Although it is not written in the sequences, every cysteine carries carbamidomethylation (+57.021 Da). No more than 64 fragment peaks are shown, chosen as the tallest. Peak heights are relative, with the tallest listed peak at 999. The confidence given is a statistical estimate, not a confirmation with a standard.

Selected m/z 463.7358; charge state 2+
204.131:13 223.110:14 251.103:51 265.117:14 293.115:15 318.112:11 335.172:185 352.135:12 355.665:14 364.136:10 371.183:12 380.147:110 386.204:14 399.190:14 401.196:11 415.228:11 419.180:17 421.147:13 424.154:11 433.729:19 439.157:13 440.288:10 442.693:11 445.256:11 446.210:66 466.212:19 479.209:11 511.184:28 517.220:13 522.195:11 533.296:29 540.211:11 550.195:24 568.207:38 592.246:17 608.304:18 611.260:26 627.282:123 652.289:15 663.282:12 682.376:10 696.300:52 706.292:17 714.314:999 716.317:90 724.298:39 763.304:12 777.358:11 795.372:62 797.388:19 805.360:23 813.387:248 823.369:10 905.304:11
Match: LVSYEMGK
ID confidence: confident, 99%
Mods: none; Formula: C41H67N9O13S; Monoisotopic mass: 925.4579 Da; Intensity explained: 75%; Bonds covered: 5 of 7; Neutral mass: 925.457 Da; Order taken from the database: Y4-E5, G7-K8
What each peak is: 204.131 -> y2 | 223.110 -> int(SY-CO) | 251.103 -> int(SY) | 265.117 -> int(YE-CO) | 293.115 -> int(YE) | 318.112 -> int(EMG) | 335.172 -> y3 | 380.147 -> int(SYE) | 424.154 -> int(YEM) | 446.210 -> y4-H2O | 511.184 -> int(SYEM) | 627.282 -> y5 | 696.300 -> y6-H2O | 714.314 -> y6 | 795.372 -> y7-H2O | 813.387 -> y7

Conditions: Biological source: Flavobacterium johnsoniae. The proteins underwent trypsin digestion. Source instrument: timsTOF Pro.